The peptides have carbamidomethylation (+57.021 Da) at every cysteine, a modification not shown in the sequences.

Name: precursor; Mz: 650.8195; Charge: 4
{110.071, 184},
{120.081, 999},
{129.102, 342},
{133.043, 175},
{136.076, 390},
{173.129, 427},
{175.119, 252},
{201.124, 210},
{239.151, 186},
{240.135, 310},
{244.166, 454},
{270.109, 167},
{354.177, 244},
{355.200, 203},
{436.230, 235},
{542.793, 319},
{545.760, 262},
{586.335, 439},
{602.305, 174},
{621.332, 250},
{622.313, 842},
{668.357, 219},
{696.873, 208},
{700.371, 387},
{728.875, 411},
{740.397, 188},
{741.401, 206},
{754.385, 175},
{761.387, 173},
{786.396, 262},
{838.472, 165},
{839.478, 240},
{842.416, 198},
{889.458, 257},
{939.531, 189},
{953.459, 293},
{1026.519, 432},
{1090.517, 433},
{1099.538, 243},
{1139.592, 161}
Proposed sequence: QKPDGIFNEDGPVIHQEM[Oxidation]IGGFR [90%]
Backbone bonds with an ion: 8 of 22 | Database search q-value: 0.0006 | Measured neutral mass: 2599.249 Da | Order not fixed by the main ion series: Q1-E9, P12-V13, Q16-I19, G20-F22
What each peak is:
immonium H	110.071
b2-H2O^2+	120.081
y1	175.119
b2-H2O	239.151
b2-NH3	240.135
internal PDG	270.109
y4	436.230
y9^2+	545.760
y10^2+	602.305
b6-H2O	621.332
b6-NH3	622.313
y13-CH4SO^2+	696.873
y12^2+	700.371
y13^2+	728.875
y14^2+	786.396
y8-CH4SO	889.458
y8	953.459
y9-CH4SO	1026.519
y9	1090.517

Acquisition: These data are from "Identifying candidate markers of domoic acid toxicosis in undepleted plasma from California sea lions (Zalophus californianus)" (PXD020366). The specimen is from Zalophus californianus. Sample conditions: material: plasma, undepleted. The peptides come from proteins digested with trypsin. The spectra were recorded on Orbitrap Fusion Lumos.